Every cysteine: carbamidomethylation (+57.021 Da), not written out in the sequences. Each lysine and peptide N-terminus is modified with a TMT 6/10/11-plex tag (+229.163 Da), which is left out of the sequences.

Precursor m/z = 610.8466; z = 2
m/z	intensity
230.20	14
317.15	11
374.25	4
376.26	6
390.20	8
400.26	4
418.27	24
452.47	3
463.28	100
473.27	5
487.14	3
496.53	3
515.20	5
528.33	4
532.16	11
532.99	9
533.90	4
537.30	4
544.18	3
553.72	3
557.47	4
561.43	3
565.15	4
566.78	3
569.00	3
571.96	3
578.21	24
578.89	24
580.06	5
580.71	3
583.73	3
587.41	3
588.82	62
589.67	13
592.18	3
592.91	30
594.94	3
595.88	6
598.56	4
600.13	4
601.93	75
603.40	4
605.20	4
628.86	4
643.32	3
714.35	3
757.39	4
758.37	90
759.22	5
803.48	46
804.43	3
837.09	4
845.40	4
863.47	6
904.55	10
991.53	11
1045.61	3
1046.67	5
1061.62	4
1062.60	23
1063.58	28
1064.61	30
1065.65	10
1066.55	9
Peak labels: 376.26: y1 | 463.28: y2 | 578.21: y3 | 803.48: y5 | 904.55: y6 | 317.15: b1 | 418.27: b2 | 515.20: b3 | 643.32: b4 | 758.37: b5 | 845.40: b6 | 400.26: b2-H2O | 390.20: a2 | 601.93: precursor-H2O++ | 759.22: b5 iso1 | 804.43: y5 iso1
Candidates, best first:
#1 STPQDSK, 99%
Molecular formula: C46[13C]8H91N11[15N]2O18
Calculated monoisotopic mass: 1219.6814 Da
Mass error: -2.3 ppm
Matched intensity: 51%
From protein: Golgi apparatus membrane protein TVP23 homolog (Tvp23b, A6HFC9)
Position in protein: 111-117
Organism: Rattus norvegicus
Precursor neutral mass: 1219.679 Da
Stretches of unproven order: none

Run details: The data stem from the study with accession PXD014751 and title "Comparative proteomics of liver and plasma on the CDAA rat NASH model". Derived from Rattus norvegicus. The sample: strain: Han Wistar (RjHan:WI); time: 12 weeks on diet; diet: CDAA and CSAA animals mixed in one TMT plex. Proteins were digested with trypsin. Acquired on Orbitrap Fusion Lumos with CID. Expect fragment mass errors of up to 0.5 m/z.